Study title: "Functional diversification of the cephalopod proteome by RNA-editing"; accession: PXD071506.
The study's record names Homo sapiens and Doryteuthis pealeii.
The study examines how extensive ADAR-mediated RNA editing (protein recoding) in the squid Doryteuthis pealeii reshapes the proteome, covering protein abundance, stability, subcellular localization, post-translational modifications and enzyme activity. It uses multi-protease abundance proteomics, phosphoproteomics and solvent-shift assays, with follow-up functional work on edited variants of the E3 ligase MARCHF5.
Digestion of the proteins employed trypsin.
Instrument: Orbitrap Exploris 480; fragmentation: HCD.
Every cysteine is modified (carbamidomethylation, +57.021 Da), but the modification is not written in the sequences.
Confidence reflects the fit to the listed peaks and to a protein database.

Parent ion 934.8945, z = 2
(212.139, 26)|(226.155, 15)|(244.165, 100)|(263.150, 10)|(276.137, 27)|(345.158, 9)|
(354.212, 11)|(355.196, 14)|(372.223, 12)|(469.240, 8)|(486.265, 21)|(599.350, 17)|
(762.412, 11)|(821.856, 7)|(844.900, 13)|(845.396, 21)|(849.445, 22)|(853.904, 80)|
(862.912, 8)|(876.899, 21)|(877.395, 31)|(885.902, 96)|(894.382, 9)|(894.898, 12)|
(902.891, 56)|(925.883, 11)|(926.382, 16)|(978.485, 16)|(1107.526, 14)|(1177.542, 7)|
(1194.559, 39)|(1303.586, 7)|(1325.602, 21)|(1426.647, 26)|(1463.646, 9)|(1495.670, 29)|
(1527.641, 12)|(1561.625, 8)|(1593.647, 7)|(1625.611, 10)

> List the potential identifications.
- KM(ox)S(ph)TMSEESYLNQPK, 98%

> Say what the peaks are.
b2-CH4SO = 212.139, y2-H2O = 226.155, y2 = 244.165, b2 = 276.137, b3-H3PO4 = 345.158, y3-H2O = 354.212, y3-NH3 = 355.196, y3 = 372.223, y4-NH3 = 469.240, y4 = 486.265, y5 = 599.350, y6 = 762.412, y14-H3PO4^2+ = 821.856, y7 = 849.445, precursor-H3PO4^2+ = 885.902, precursor-CH4SO^2+ = 902.891, precursor-H2O^2+ = 925.883, precursor-NH3^2+ = 926.382, y8 = 978.485, y9 = 1107.526, y10-NH3 = 1177.542, y10 = 1194.559, y11 = 1325.602, y12 = 1426.647, y13-H3PO4 = 1495.670, b13-H3PO4 = 1527.641, b13-CH4SO = 1561.625, y13 = 1593.647, b13 = 1625.611

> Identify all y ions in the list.
y2, y3, y4, y5, y6, y7, y8, y9, y10, y11, y12 and y13.